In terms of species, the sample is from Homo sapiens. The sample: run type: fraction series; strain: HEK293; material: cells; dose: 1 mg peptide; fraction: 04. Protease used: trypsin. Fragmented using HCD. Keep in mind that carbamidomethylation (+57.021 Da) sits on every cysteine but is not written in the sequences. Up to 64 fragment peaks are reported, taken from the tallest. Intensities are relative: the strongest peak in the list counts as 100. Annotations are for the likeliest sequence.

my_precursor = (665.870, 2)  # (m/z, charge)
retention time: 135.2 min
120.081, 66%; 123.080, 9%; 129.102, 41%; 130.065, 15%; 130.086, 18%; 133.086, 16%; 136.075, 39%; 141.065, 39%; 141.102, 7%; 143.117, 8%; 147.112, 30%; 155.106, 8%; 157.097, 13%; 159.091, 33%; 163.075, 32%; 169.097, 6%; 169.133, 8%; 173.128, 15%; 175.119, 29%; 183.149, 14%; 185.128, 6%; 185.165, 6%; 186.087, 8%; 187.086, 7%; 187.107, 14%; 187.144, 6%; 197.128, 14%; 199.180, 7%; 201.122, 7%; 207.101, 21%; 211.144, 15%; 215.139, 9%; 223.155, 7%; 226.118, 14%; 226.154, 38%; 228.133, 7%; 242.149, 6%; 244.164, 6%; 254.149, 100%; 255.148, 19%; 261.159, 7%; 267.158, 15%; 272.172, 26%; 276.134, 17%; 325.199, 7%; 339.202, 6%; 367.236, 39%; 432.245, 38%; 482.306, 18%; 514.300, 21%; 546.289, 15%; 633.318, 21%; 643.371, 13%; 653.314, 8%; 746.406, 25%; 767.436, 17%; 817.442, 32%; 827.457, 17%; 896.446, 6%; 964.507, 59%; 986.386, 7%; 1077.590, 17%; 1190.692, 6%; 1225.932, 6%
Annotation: y1 at 147.11; y4 at 432.25; y5 at 546.29; y6 at 633.32; y7 at 746.41; y8 at 817.44; y9 at 964.51; y10 at 1077.59; y11 at 1190.69; b1 at 141.07; b2 at 254.15; b3 at 367.24; b4 at 514.30; y1-H2O at 129.10; y1-NH3 at 130.09; b7-H2O at 767.44; a2 at 226.15; internal-LS-CO at 173.13; internal-AL at 185.13; internal-LS at 201.12; internal-IF at 261.16; imm F at 120.08
Best hit: (+43.01)-PIIFALSNPTSK
Match probability: 99%
Mods: carbamylation on the N-terminus; Precursor neutral mass: 1329.725 Da; Stretches of unproven order: P9-S11